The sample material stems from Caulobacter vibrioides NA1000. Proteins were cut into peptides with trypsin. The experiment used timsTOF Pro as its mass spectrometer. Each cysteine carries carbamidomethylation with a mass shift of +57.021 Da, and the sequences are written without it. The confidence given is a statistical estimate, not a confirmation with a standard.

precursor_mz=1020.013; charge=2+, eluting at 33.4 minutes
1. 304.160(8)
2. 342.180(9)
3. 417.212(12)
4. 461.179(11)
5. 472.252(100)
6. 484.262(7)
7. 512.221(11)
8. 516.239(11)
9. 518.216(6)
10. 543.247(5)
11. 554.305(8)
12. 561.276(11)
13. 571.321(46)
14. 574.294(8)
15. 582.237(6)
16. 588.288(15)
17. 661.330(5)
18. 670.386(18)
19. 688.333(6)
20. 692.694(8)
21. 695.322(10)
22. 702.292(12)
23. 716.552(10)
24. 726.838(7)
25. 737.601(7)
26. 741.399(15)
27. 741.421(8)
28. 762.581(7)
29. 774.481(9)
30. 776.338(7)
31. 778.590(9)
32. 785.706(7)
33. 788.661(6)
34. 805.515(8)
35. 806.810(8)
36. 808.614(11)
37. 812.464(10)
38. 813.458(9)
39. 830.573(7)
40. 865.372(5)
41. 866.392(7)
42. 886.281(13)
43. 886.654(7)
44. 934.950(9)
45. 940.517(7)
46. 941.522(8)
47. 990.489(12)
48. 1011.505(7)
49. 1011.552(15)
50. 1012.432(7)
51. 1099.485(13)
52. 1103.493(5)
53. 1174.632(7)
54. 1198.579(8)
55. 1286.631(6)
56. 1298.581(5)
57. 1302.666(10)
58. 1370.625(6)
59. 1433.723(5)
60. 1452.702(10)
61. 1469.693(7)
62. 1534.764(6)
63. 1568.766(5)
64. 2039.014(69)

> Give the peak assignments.
ion	m/z
y2	304.160
y4	472.252
y5	571.321
b6-H2O	588.288
y6	670.386
y7	741.421
b8-H2O	776.338
y8	812.464
b9	865.372
y18 2+	934.950
y9	940.517
y9 13C	941.522
prec-NH3 2+	1011.505
y10	1011.552
b11	1099.485
y11	1174.632
b13	1298.581
y13	1302.666
y14	1433.723
y15	1534.764

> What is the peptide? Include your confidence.
1. VAYNGTMGAYAQAAVVPAER [very likely, 90%]

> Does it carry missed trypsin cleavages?
Zero.

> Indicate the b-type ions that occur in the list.
b9, b11 and b13.